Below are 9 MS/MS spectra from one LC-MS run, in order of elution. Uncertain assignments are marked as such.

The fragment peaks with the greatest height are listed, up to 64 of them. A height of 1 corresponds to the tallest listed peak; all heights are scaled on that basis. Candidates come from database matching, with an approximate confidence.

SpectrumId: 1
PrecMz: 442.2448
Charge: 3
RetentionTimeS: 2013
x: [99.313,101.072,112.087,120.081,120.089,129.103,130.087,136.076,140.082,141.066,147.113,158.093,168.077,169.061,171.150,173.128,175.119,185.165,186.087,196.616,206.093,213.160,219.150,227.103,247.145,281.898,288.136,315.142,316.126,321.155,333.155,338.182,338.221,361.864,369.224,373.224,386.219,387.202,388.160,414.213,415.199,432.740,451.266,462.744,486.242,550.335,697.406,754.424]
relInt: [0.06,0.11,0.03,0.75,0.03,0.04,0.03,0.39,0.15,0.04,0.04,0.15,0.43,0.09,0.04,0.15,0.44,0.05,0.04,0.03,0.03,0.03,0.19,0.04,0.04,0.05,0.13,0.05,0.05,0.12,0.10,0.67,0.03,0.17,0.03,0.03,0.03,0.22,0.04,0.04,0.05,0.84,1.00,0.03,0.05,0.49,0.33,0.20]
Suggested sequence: unassigned

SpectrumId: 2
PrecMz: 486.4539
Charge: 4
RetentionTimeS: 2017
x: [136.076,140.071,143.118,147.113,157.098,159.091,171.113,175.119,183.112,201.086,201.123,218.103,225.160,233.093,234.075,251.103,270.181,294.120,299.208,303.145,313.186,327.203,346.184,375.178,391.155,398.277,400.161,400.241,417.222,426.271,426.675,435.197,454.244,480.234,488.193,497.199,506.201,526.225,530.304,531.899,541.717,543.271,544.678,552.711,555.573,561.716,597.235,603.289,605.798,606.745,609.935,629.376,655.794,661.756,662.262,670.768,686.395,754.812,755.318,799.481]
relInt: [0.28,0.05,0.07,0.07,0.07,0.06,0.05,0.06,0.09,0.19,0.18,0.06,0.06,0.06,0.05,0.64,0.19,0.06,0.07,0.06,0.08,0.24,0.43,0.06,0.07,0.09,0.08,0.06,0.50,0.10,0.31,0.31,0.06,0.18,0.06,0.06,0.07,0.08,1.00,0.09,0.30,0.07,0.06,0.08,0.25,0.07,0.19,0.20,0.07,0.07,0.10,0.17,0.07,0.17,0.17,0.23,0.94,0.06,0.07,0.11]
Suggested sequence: no reliable match

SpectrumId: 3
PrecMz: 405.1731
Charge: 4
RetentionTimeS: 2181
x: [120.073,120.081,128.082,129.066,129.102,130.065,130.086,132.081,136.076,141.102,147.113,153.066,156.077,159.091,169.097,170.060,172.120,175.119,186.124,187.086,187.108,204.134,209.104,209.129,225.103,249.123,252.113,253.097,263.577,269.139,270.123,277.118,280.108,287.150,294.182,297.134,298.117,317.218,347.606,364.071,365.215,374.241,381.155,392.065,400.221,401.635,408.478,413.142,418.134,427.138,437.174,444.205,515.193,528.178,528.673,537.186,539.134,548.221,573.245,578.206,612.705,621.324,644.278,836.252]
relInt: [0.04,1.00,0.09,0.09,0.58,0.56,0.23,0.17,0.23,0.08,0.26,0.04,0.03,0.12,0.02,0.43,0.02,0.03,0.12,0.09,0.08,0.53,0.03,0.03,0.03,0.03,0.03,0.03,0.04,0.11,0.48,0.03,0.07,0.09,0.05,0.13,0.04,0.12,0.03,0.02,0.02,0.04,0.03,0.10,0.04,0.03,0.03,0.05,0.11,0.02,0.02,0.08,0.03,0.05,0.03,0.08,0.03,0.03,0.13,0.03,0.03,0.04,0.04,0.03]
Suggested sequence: no confident match

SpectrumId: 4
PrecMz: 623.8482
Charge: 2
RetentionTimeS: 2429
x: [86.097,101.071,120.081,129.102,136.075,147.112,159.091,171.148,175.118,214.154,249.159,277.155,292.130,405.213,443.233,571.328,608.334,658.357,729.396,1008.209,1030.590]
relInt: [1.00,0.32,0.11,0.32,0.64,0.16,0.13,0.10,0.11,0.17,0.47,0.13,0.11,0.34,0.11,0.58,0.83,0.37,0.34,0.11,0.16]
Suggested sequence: IYQIASPPVMK 98%
Mass error: +2.2 ppm
Bonds covered: 6 of 10
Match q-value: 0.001
Identified fragments:
- 86.10: imm L/I
- 101.07: imm Q
- 129.10: y1-H2O
- 136.08: imm Y
- 147.11: y1
- 249.16: a2
- 277.16: b2
- 292.13: YQ internal
- 405.21: b3
- 571.33: y5
- 658.36: y6
- 729.40: y7

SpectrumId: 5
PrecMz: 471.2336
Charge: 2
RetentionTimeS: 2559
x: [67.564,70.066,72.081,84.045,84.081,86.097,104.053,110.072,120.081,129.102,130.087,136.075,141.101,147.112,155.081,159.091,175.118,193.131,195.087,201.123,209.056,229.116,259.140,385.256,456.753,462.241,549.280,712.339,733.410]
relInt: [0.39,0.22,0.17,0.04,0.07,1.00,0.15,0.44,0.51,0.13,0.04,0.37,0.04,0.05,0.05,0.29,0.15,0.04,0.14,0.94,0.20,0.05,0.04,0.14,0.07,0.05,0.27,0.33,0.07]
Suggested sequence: none found

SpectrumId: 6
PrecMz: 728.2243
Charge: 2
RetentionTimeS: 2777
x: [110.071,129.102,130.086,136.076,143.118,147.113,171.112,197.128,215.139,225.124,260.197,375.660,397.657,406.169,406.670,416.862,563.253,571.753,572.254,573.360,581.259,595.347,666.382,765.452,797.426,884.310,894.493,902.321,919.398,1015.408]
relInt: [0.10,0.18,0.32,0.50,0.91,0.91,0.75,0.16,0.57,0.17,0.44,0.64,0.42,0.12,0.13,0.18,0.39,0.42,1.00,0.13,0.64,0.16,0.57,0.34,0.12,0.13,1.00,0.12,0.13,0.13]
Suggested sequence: unknown

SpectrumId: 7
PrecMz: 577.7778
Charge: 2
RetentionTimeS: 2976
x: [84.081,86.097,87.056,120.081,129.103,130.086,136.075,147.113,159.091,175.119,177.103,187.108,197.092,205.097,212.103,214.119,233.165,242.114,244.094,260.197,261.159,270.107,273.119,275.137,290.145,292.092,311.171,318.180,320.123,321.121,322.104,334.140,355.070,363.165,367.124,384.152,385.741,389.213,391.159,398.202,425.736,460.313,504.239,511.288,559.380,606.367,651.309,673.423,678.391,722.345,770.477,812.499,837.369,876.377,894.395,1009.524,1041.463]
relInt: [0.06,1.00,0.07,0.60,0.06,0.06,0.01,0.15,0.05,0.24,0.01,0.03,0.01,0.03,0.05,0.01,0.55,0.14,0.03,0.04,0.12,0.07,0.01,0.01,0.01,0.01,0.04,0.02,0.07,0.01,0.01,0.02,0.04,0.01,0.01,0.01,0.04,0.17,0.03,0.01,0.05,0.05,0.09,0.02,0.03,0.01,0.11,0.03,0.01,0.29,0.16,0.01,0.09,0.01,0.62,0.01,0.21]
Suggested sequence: unassigned

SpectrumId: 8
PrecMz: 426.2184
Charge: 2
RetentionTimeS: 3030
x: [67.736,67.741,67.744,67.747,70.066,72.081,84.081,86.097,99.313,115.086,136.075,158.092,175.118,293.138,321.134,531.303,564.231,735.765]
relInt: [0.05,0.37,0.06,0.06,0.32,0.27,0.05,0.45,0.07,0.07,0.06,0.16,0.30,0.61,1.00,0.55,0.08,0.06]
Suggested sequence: no peptide assigned

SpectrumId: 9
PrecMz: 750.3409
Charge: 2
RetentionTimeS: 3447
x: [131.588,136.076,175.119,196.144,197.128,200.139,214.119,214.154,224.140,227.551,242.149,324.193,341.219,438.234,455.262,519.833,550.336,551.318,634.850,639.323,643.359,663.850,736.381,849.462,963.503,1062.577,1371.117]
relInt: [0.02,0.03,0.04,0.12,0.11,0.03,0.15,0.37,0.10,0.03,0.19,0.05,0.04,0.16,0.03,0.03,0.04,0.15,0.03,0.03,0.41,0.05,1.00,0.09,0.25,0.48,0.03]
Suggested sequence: none found

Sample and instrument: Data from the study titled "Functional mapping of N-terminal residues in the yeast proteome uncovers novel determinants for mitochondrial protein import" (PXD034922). Species of origin: Saccharomyces cerevisiae. The sample: strain: BY4741; material: cells; genotype: ARD1-protein A tagged; treatment: bait Ard1p (NatA); extract: IgG affinity purification of translating ribosomes (sel-TRAP). Digestion was done with trypsin. These are HCD spectra acquired on Q Exactive.